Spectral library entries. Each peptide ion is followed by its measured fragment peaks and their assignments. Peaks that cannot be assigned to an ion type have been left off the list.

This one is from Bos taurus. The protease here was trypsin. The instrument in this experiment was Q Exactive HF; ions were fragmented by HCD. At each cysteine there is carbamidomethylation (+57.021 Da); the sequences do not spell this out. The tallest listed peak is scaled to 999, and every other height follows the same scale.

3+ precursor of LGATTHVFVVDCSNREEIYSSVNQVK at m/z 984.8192
120.080(197) = imm. F
129.101(208) = y1-18
147.112(396) = y1
246.182(207) = y2
426.236(199) = b5-18
553.306(183) = a6
581.299(355) = b6
680.371(611) = b7
906.934(338) = y15^2+
924.464(241) = y8
926.524(195) = b9
958.444(215) = b17^2+
964.440(406) = y16^2+
978.822(218) = precursor-18^3+
979.157(443) = precursor-17^3+
1013.982(244) = y17^2+
1014.480(358) = y17^2+ 13C
1063.500(266) = y18^2+
1096.545(264) = b19^2+
1131.038(188) = b20-18^2+
1137.045(999) = y19^2+
1174.545(319) = b21-18^2+
1186.573(571) = y20^2+
1224.592(193) = b22-17^2+
1255.108(367) = y21^2+
1290.125(216) = b23^2+
1305.635(232) = y22^2+
Conf.: almost certain

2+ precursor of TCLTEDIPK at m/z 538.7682
129.102(550) = y1-18
130.085(104) = y1-17
147.113(330) = y1
226.157(157) = y2-18
234.091(163) = a2
244.166(999) = y2
262.086(496) = b2
346.123(165) = internal TED
357.248(106) = y3
459.206(291) = internal LTED
702.366(369) = y6
815.453(312) = y7
Conf.: almost certain

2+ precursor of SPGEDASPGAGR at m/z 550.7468
157.097(401) = a2
158.091(96) = y1-17
175.119(999) = y1
185.091(400) = b2
224.104(91) = b3-18
242.113(209) = b3
284.125(183) = internal PGE
371.153(88) = b4
399.149(184) = internal PGED
457.252(555) = y5
498.229(140) = y11-18^2+
507.234(662) = y11^2+
544.282(390) = y6
615.319(575) = y7
730.346(663) = y8
859.392(238) = y9
916.410(929) = y10
Conf.: highly likely